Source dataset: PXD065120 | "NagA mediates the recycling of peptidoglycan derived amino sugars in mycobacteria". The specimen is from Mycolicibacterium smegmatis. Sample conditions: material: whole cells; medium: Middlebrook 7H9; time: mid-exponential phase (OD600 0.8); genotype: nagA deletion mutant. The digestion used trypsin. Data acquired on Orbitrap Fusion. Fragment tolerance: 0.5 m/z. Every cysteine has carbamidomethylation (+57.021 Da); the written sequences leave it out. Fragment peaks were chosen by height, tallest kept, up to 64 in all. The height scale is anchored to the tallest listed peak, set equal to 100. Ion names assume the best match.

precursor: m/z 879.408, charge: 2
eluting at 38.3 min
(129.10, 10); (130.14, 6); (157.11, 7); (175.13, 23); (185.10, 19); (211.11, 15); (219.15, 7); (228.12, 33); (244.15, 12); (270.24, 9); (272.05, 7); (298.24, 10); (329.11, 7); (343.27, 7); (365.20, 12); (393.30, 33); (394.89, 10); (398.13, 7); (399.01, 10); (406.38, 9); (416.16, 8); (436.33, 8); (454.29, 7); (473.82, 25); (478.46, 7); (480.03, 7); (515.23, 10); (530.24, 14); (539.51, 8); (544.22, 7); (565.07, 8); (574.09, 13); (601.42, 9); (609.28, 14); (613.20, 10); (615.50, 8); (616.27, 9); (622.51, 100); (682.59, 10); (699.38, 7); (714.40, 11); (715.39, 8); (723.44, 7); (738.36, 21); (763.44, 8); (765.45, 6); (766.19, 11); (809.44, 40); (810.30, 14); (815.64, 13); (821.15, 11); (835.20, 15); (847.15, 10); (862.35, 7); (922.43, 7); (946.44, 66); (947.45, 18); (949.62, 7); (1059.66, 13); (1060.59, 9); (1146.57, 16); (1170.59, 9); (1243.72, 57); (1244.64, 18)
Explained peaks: 175.13 (y1+ +R); 393.30 (y3+ +AF); 609.28 (y5+ +TD); 738.36 (y6+ +E); 809.44 (y7+ +A); 946.44 (y8+ +H); 473.82 (y8++); 1059.66 (y9+ +I); 530.24 (y9++); 1146.57 (y10+ +S); 574.09 (y10++); 1243.72 (y11+ +P); 622.51 (y11++); 228.12 (b2+ +VQ); 343.27 (b3+ +D); 515.23 (b5+ +GD); 699.38 (b7+ +PS); 949.62 (b9+ +IH); 157.11 (y1-H2O+); 211.11 (b2-NH3+); 810.30 (y7+ isotope); 947.45 (y8+ isotope); 1060.59 (y9+ isotope); 1244.64 (y11+ isotope)
Candidate: VQDGDPSIHAETDAFR [0.99]
Monoisotopic mass: 1756.8016 Da
Backbone bonds with an ion: 11 of 15
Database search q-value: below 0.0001
Neutral mass: 1756.801 Da